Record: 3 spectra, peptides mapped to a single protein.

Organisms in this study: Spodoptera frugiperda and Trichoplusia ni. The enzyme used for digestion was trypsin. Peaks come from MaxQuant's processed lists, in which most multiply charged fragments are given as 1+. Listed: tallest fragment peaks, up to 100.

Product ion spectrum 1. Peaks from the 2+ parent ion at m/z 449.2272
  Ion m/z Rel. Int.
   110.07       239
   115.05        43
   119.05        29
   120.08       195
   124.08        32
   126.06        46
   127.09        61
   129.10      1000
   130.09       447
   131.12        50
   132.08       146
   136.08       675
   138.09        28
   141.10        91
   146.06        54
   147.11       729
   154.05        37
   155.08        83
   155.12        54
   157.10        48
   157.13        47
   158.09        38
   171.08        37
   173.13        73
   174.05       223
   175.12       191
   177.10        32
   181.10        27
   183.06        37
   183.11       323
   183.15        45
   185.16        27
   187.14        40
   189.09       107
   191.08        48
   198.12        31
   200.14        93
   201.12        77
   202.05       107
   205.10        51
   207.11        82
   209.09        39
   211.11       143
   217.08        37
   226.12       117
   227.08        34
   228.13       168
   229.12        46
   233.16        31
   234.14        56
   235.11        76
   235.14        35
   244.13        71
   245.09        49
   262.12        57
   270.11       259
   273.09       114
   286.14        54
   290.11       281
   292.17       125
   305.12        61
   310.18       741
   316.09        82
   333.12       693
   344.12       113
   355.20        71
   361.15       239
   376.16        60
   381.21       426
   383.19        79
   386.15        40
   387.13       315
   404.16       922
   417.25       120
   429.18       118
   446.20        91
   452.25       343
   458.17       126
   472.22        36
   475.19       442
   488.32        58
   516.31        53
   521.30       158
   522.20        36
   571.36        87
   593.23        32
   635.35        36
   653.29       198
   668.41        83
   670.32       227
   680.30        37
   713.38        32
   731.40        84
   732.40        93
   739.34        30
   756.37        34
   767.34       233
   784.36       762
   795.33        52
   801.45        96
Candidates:
1. INW(+31.99)AAYK, fairly high, 90%
Ion assignments: 129.10 is y1-H2O, 130.09 is y1-NH3, 136.08 is immonium Y, 147.11 is y1, 200.14 is a2, 211.11 is b2-NH3, 228.13 is b2, 292.17 is y2-H2O, 310.18 is y2, 361.15 is W(+31.99)AA internal, 381.21 is y3, 404.16 is NW(+31.99)A internal, 429.18 is b3-NH3, 446.20 is b3, 452.25 is y4, 475.19 is NW(+31.99)AA internal, 653.29 is y5-NH3, 670.32 is y5, 767.34 is y6-NH3, 784.36 is y6

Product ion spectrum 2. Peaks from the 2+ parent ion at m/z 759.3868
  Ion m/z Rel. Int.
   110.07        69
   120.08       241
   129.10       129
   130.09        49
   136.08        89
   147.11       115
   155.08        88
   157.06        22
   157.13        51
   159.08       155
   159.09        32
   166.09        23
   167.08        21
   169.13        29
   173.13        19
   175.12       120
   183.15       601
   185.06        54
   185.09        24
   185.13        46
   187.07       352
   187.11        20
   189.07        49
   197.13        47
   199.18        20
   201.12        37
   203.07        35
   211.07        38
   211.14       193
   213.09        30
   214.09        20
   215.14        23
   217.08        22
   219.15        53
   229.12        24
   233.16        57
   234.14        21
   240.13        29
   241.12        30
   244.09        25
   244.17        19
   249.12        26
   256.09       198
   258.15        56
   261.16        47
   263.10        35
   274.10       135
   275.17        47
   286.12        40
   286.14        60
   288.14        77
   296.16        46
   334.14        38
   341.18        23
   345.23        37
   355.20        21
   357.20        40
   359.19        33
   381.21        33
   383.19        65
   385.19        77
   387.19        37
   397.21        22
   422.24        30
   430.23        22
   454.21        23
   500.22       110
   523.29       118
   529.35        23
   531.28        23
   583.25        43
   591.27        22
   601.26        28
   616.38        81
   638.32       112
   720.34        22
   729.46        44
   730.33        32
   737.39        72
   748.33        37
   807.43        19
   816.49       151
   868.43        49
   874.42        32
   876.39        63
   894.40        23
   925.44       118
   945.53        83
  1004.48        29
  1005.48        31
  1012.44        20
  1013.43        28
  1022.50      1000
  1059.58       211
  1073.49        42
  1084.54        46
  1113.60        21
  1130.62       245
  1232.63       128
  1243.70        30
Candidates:
1. N(+0.98)AVPIPGMVDTFQK, high, 98%
Ion assignments: 120.08 is immonium F, 129.10 is y1-H2O, 130.09 is y1-NH3, 147.11 is y1, 159.08 is a2, 187.07 is b2, 258.15 is a3, 275.17 is y2, 286.12 is PGM internal, 286.14 is b3, 288.14 is GMV internal, 355.20 is a4, 383.19 is b4, 385.19 is PGMV internal, 422.24 is y3, 500.22 is PGMVD internal, 523.29 is y4, 601.26 is PGMVDT internal, 638.32 is y5, 737.39 is y6, 868.43 is y7, 925.44 is y8, 1004.48 is y9-H2O, 1005.48 is y9-NH3, 1022.50 is y9, 1232.63 is y11

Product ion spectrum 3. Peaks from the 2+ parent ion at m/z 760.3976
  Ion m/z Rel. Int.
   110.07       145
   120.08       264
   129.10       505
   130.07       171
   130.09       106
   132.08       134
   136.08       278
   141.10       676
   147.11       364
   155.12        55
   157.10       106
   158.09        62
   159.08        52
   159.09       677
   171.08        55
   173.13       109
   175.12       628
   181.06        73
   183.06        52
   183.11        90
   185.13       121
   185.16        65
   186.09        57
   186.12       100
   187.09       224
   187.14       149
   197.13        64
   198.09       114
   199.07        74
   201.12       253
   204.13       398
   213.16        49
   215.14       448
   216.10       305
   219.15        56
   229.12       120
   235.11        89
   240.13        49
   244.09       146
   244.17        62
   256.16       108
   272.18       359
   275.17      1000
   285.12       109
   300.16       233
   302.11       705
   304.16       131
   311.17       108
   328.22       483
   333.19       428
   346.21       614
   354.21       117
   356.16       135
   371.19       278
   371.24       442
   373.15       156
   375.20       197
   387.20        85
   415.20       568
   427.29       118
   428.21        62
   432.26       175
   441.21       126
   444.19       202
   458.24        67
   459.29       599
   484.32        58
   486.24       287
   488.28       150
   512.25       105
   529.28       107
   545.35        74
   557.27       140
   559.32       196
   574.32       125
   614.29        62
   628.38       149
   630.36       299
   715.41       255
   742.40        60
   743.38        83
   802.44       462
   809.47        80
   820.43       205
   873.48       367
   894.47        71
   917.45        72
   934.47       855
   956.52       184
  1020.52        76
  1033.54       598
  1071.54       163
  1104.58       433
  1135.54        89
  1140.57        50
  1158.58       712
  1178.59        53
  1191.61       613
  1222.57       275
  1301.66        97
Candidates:
1. ISQSAVNW(+3.99)AALAER, fairly high, 90%
Ion assignments: 158.09 is y1-NH3, 159.09 is immonium W, 173.13 is a2, 175.12 is y1, 183.11 is b2-H2O, 201.12 is b2, 304.16 is y2, 311.17 is b3-H2O, 375.20 is y3, 488.28 is y4, 559.32 is y5, 630.36 is y6, 820.43 is y7, 917.45 is y8-NH3, 934.47 is y8, 1033.54 is y9, 1104.58 is y10, 1191.61 is y11, 1301.66 is y12-H2O

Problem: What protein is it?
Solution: ATP synthase subunit d, mitochondrial (LOC118272318, A0A2H1W3Y3, Spodoptera frugiperda).

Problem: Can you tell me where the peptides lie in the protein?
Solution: ISQSAVNWAALAER (5-18), INWAAYK (51-57), NAVPIPGMVDTFQK (58-71).

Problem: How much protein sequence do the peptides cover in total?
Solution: Together they cover 35 out of 174 residues (20%).